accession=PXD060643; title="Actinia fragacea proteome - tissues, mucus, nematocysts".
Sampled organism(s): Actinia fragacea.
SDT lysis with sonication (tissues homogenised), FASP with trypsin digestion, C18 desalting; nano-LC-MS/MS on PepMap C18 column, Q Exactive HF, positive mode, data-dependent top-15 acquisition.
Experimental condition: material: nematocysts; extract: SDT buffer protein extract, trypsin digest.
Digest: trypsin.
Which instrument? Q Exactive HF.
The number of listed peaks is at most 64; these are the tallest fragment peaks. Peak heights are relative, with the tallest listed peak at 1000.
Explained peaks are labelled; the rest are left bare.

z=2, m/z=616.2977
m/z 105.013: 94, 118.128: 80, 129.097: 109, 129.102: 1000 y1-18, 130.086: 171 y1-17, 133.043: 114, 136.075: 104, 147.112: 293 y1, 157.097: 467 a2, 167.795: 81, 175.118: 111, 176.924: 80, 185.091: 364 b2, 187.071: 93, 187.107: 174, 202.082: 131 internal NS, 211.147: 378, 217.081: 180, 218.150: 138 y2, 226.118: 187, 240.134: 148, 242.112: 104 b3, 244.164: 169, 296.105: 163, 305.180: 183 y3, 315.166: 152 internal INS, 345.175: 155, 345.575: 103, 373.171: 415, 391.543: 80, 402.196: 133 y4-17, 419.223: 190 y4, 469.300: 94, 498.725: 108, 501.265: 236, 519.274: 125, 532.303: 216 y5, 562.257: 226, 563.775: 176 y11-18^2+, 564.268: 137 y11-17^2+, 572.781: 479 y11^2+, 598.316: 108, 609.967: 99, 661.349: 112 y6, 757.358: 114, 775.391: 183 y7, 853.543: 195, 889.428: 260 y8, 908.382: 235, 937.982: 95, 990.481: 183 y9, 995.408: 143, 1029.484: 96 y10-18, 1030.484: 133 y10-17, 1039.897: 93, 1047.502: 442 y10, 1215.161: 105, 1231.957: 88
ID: SPGTNNEINSAK (prob. 0.99)
Modified residues: none
Elemental formula: C49H82N16O21
Monoisotopic mass: 1230.5840 Da
Precursor error: -2.6 ppm
Explained intensity: 53%
Cleavages seen: 11 of 11
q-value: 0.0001
Protein: Cell wall protein PRY3-like isoform X1 (LOC116287116, A0A6P8HAT5)
Location: 169-180
Measured neutral mass: 1230.581 Da
Residues whose order the peaks leave open: none